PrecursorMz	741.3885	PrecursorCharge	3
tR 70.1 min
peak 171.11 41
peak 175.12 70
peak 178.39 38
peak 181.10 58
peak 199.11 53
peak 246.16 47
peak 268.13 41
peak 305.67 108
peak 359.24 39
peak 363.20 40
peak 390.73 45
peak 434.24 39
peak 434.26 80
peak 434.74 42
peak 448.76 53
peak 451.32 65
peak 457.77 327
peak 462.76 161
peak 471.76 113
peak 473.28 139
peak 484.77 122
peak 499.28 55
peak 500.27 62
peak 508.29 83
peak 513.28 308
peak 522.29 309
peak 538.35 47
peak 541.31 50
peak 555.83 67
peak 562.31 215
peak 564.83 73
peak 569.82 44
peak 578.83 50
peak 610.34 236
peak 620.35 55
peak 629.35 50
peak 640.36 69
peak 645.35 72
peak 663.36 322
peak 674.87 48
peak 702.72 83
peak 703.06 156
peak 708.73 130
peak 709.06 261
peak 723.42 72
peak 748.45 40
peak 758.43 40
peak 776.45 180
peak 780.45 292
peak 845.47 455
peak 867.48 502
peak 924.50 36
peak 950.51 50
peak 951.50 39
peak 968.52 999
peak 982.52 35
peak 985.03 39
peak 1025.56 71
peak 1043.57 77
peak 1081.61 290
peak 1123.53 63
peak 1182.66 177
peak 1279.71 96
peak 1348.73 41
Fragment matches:
171.11	int. GL
175.12	y_1
181.10	int. PT-H2O
199.11	int. PT
246.16	y_2
305.67	y_5++
359.24	y_3
390.73	y_7++
434.24	y_8++
434.26	b_1
434.74	y_8++ isotope
473.28	y_4
484.77	y_9++
500.27	int. PTITS
541.31	y_10++
562.31	b_2
610.34	y_5
640.36	y_12++
645.35	b_3-H2O
663.36	b_3
674.87	y_13-H3PO4++
708.73	precursor-H3PO4+++
709.06	precursor-H3PO4+++ isotope
723.42	y_6
748.45	a_4
758.43	b_4-H2O
776.45	b_4
780.45	y_7
845.47	b_5-H3PO4
867.48	y_8
950.51	y_9-H2O
951.50	y_9-NH3
968.52	y_9
1043.57	b_7-H3PO4
1081.61	y_10
1123.53	b_7-H2O
1182.66	y_11
1279.71	y_12
1348.73	y_13-H3PO4
Assignment: [TMTpro]-EQTLS[Phospho]PTITSGLHNIAR - near certain, 99%
Mass error: +0.4 ppm
Share of listed intensity explained: 71%
Backbone bonds with an ion: 16 of 16
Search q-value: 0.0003
Organism: Homo sapiens
Order not shown by the fragments: none

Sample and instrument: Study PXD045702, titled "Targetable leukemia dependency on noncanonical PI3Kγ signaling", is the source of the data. The material is from Homo sapiens. Sample conditions: extract: phosphopeptide enrichment (Fe-NTA). Proteins were proteolysed with trypsin. The spectra come from Orbitrap Fusion Lumos, and fragmentation was by HCD.